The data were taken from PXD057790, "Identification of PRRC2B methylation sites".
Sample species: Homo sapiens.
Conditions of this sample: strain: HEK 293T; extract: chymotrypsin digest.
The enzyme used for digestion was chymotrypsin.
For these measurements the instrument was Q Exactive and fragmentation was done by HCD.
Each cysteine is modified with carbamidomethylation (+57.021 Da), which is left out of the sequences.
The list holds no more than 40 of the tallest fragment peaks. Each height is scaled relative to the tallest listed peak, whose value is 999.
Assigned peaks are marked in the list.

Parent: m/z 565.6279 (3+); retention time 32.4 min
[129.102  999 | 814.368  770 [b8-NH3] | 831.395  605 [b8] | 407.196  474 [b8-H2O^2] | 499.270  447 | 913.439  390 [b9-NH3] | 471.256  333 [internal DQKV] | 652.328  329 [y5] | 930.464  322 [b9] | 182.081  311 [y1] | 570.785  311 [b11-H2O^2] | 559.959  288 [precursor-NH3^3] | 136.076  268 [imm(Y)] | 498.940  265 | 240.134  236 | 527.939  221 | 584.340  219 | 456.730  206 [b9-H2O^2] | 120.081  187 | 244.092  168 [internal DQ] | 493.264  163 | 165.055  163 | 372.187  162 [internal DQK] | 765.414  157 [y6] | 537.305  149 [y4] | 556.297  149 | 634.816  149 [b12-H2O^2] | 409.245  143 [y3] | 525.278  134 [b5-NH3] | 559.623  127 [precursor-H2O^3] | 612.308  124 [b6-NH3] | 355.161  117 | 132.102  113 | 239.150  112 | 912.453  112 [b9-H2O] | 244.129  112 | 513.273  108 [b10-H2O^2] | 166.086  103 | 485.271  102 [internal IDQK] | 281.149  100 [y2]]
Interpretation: QASRVSSDVIDQKVY
Confidence: 99%
Runners-up: nothing close
Mods: none; Calculated mass: 1693.8635 Da; Error: -1.0 ppm; Share of listed intensity explained: 64%; Backbone bonds with an ion: 7 of 14; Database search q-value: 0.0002; From protein: Eukaryotic translation initiation factor 3 subunit L (EIF3L, Q9Y262); Position in protein: 75-89; Organism: Homo sapiens; Observed mass: 1693.862 Da; Order not shown by the fragments: Q1-D8